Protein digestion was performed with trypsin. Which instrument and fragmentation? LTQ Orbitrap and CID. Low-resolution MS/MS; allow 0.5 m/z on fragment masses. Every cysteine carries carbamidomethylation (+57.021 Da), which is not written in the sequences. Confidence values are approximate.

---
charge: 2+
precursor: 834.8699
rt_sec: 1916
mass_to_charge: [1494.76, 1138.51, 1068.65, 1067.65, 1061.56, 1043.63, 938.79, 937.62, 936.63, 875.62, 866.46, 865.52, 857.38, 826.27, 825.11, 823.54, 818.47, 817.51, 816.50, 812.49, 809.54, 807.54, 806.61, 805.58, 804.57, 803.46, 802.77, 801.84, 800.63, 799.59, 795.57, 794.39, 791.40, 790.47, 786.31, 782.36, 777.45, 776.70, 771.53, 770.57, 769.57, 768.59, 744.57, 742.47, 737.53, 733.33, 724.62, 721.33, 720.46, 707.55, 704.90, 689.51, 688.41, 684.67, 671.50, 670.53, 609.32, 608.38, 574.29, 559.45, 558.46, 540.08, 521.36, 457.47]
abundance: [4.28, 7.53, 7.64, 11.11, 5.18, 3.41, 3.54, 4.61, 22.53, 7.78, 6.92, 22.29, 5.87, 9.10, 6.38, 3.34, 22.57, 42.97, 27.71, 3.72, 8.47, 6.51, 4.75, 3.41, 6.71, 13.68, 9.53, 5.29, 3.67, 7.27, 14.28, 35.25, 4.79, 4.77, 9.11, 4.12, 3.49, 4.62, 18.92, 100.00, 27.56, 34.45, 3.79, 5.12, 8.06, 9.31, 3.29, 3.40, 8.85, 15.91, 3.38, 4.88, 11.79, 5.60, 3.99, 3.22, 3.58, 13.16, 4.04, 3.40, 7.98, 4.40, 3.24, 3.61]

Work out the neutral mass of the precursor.
Using (m/z − 1.00728) × 2, the mass is 1667.725 Da.

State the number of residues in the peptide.
Residues: 17.

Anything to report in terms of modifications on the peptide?
Yes. To be listed: oxidation on M14.

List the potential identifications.
VSEGSAAMAAGESM(ox)AQR
Confidence: 99%

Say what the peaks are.
794.39 y7; 936.63 y9; 865.52 y8; 795.57 y7 13C; 608.38 y5; 1067.65 y10; 733.33 b8; 786.31 b9-18; 826.27 precursor-18^2+; 720.46 y6-17; 737.53 y6; 875.62 b10; 1068.65 y10 13C; 1138.51 y11; 866.46 y8 13C; 857.38 b10-18; 1061.56 b12; 937.62 y9 13C; 1494.76 b16; 574.29 a7; 609.32 y5 13C; 777.45 y7-17; 1043.63 b12-18; 721.33 y6-17 13C; 521.36 y4

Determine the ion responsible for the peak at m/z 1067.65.
The ion y10 accounts for m/z 1067.65: the last 10 residues (MAAGESMAQR), charge 1+.

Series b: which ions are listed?
b8, b10, b12 and b16.